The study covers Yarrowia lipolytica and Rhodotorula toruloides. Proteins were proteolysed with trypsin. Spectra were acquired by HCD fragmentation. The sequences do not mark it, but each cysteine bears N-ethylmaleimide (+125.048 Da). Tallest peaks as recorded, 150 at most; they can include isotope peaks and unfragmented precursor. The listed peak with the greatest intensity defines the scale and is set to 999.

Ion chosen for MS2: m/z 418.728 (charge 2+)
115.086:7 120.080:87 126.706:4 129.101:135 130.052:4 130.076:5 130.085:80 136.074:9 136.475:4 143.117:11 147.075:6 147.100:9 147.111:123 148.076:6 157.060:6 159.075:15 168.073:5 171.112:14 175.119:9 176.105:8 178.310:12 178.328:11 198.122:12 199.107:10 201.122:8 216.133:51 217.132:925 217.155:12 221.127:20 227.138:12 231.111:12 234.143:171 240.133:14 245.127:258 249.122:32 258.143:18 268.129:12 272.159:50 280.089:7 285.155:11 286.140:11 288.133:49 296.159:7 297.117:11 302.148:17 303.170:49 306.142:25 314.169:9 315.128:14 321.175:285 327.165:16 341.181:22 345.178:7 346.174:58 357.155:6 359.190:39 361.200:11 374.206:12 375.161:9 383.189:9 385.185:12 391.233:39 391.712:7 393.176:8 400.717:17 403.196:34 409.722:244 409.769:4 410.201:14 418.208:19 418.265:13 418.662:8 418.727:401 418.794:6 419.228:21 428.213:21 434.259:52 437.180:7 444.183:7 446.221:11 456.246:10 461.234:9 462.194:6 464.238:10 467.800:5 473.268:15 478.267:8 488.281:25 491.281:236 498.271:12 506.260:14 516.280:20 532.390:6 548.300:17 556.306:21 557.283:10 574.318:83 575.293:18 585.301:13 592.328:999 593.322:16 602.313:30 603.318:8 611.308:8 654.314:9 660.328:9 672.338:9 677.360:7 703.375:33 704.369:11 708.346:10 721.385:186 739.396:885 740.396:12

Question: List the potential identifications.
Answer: PFTGLSSK, very strong

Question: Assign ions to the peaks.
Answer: 120.080 is F immonium, 129.101 is y1-18, 130.085 is y1-17, 143.117 is int(GL-28), 147.111 is y1, 159.075 is int(TG), 171.112 is int(GL), 201.122 is int(LS), 216.133 is y2-18, 217.132 is a2, 221.127 is int(FT-28), 231.111 is int(FT-18), 234.143 is y2, 240.133 is int(GLS-18), 245.127 is b2, 249.122 is int(FT), 258.143 is int(GLS), 272.159 is int(TGL), 288.133 is int(FTG-18), 306.142 is int(FTG), 321.175 is y3, 345.178 is int(GLSS), 346.174 is b3, 359.190 is int(TGLS), 385.185 is b4-18, 403.196 is b4, 409.722 is prec-18^2, 418.727 is prec^2, 419.228 is int(FTGL), 434.259 is y4, 473.268 is y5-18, 488.281 is a5, 491.281 is y5, 498.271 is b5-18, 516.280 is b5, 574.318 is y6-18, 585.301 is b6-18, 592.328 is y6, 672.338 is b7-18, 721.385 is y7-18, 739.396 is y7, 740.396 is y7 M+1

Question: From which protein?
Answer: Cytochrome c oxidase subunit IV (AAT19DRAFT_13628, A0A2T0AC31, Rhodotorula toruloides), residues 138 to 145 (other genes whose proteins hold it: 1).